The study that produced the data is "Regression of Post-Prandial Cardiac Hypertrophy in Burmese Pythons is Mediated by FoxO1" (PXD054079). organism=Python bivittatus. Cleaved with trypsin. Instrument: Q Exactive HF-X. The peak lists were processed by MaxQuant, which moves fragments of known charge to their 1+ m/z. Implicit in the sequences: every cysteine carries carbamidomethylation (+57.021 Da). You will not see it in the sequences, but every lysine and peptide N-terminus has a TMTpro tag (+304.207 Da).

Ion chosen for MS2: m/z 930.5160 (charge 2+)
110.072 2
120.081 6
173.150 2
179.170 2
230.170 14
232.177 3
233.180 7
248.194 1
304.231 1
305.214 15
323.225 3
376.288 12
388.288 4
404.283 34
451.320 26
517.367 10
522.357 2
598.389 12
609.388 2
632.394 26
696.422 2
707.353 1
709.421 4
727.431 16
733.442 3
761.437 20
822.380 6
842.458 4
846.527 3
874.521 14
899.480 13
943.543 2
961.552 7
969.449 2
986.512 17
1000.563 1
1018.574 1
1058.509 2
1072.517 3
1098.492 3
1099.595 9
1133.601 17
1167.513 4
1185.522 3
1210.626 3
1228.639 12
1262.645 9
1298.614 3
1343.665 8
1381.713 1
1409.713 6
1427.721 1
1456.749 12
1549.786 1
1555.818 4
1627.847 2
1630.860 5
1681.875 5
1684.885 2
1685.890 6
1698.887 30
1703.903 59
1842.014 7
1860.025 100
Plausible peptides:
1. VLDELSGDEFK | confident
Intensity explained: 69%; Bond coverage: 10 of 10; From protein: Caspase-14 (CASP14, A0A9F2R169); Protein positions: 9-19; Protein's organism: Python bivittatus; Order not fixed by the main ion series: none
What each peak is: y1 = 451.320, y2 = 598.389, y3 = 727.431, y4 = 842.458, y5 = 899.480, y6 = 986.512, y7 = 1099.595, y8 = 1228.639, y9 = 1343.665, y10 = 1456.749, b1 = 404.283, b2 = 517.367, b3 = 632.394, b4 = 761.437, b5 = 874.521, b6 = 961.552, b7 = 1018.574, b8 = 1133.601, b9 = 1262.645, b10 = 1409.713, y3-18 = 709.421, y8-18 = 1210.626, b6-18 = 943.543, b7-18 = 1000.563, a1 = 376.288, a4 = 733.442, a5 = 846.527, a10 = 1381.713, parent = 1860.025, F immonium = 120.081, tag ion = 305.214